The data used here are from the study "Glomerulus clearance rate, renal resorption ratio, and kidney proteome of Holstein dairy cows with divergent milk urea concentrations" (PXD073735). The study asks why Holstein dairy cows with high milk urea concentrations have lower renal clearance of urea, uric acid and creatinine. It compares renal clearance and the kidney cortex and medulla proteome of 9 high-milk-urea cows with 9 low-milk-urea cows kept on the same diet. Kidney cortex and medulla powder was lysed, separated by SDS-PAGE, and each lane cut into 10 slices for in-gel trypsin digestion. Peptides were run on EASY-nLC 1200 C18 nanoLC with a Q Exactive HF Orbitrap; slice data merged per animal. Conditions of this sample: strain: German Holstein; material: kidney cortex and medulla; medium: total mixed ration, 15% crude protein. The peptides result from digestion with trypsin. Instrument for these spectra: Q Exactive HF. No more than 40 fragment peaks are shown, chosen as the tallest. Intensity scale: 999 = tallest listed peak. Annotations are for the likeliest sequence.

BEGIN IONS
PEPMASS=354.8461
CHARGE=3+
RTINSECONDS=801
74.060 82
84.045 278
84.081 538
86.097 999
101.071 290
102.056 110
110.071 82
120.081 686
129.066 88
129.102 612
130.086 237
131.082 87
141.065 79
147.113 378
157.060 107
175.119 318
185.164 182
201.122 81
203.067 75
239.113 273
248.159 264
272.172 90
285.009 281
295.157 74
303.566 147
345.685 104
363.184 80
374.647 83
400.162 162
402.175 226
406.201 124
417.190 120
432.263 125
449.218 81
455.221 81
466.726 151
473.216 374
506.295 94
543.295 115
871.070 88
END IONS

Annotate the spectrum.
y1 147.113, y1²⁺ 74.060, y2 248.159, y3 363.184, b2 239.113, b3 402.175, b4 473.216, y1-H2O 129.102, y1-NH3 130.086, Q-NH3 immonium 84.045, K-NH3 immonium 84.081, Q immonium 101.071, H immonium 110.071

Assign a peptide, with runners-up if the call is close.
- THYAVQDTK: almost certain, 99%

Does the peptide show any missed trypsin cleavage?
None.

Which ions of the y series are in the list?
y1, y2 and y3.

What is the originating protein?
Phospholipid-transporting ATPase (ATP11A, A0A3Q1M9T8), residues 192 to 200.

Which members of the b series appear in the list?
b2, b3 and b4.